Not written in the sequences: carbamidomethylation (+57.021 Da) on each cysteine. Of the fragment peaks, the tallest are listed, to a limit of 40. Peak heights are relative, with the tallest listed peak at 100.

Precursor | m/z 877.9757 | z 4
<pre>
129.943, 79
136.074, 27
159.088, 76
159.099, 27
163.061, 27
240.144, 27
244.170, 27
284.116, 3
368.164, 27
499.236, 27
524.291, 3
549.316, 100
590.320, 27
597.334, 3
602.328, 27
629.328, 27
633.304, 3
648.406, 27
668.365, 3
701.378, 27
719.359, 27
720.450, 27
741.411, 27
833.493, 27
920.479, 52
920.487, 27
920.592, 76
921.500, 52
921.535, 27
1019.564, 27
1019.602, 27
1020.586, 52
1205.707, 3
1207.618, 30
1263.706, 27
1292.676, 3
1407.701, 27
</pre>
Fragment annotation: y5 = 549.32, y6 = 648.41, y8 = 833.49, y9 = 920.49, y10 = 1019.56, y12 = 1292.68, y13 = 1407.70, b21³⁺ = 668.37, b22³⁺ = 701.38, immonium Y = 136.07, immonium W = 159.09
Suggested sequence: VGLSLGGATVGGKPVYFKPSSVDSWVSNAVTSLTK
Match probability: 0.60
Other candidates: none

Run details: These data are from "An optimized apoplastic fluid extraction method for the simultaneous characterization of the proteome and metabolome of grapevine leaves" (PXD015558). The specimen is from Vitis vinifera. Recorded for this sample: material: leaf apoplastic fluid; extract: apoplastic proteins, methanol/ammonium acetate precipitated, in-gel trypsin digest. Protein digestion was performed with trypsin. Mass spectrometer used: TripleTOF 6600.